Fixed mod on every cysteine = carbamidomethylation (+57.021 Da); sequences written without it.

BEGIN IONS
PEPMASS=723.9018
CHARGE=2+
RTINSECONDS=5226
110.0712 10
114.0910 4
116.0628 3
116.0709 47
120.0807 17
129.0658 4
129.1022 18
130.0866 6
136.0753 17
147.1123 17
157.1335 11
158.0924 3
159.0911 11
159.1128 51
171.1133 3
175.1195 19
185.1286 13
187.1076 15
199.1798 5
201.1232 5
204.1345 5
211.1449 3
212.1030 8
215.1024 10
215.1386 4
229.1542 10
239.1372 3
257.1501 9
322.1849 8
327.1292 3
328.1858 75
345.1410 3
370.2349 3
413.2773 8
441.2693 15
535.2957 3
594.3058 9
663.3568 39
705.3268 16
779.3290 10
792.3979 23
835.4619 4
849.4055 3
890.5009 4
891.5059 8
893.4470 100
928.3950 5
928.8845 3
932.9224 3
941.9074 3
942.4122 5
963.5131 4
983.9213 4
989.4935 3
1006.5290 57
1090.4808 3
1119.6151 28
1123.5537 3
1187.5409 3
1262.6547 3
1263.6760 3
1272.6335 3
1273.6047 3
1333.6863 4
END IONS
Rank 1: IAE(+14.02)LITEGANVFR
Reliability: 90%
Modified residues: methylation on E3
Calculated mass: 1445.7878 Da
From protein: Pyruvate kinase (pyk, A0AAX1K3G1)
Residues: 42-54
Taxon: Streptococcus mutans
Precursor neutral mass: 1445.789 Da
Order not shown by the fragments: I1-A2, G8-A9, N10-V11
Assignments: 120.0807 F immonium, 129.0658 internal GA, 157.1335 a2, 158.0924 y1-NH3, 175.1195 y1, 185.1286 b2, 187.1076 internal AE(+14.02)-CO, 215.1024 internal AE(+14.02), 215.1386 internal IT, 229.1542 internal E(+14.02)L-CO, 239.1372 internal E(+14.02)L-H2O, 257.1501 internal E(+14.02)L, 322.1849 y2, 328.1858 b3, 370.2349 internal E(+14.02)LI, 413.2773 a4, 441.2693 b4, 535.2957 y4, 663.3568 y6, 792.3979 y7, 893.4470 y8, 989.4935 y9-NH3, 1006.5290 y9, 1119.6151 y10, 1262.6547 y11

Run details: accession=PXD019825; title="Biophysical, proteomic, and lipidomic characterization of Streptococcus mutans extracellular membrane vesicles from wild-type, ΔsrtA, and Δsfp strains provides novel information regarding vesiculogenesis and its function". Species sampled: Streptococcus mutans serotype C. Sample conditions: material: cytoplasmic membrane; medium: Terleckyj defined medium; genotype: srtA deletion. Protein cleavage by trypsin. The mass spectrometer was Q Exactive HF.